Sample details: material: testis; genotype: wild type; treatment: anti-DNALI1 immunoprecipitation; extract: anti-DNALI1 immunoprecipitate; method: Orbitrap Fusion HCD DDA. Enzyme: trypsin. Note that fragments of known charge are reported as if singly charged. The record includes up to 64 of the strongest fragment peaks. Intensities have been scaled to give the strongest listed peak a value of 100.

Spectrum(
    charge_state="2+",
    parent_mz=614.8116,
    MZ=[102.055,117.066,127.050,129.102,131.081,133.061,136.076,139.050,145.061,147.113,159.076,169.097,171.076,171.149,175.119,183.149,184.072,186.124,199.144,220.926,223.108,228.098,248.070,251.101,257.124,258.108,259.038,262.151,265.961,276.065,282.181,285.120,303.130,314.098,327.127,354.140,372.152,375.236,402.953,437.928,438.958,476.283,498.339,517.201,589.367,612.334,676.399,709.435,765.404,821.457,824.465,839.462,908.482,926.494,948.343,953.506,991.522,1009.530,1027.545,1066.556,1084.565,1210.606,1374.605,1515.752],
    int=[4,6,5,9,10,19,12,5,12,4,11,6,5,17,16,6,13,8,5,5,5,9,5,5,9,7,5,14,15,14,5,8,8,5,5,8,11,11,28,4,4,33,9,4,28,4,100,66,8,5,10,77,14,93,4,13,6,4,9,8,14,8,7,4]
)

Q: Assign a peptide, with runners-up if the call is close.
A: GSGTSYSLTISR (confidence 0.99)

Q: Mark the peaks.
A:
175.119 → y1
262.151 → y2
375.236 → y3
476.283 → y4
589.367 → y5
676.399 → y6
839.462 → y7
926.494 → y8
1027.545 → y9
1084.565 → y10
145.061 → b2
303.130 → b4
821.457 → y7-H2O
908.482 → y8-H2O
1009.530 → y9-H2O
1066.556 → y10-H2O
127.050 → b2-H2O
184.072 → b3-H2O
285.120 → b4-H2O
372.152 → b5-H2O
117.066 → a2
131.081 → internal GT-CO
159.076 → internal GT
223.108 → internal SY-CO
251.101 → internal SY
136.076 → immonium Y

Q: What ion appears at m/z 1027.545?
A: The identity of the m/z 1027.545 peak is y9: the last 9 residues (TSYSLTISR), charge 1+.

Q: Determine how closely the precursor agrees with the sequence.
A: That is an error of -0.7 ppm, since the calculated m/z is 614.8120.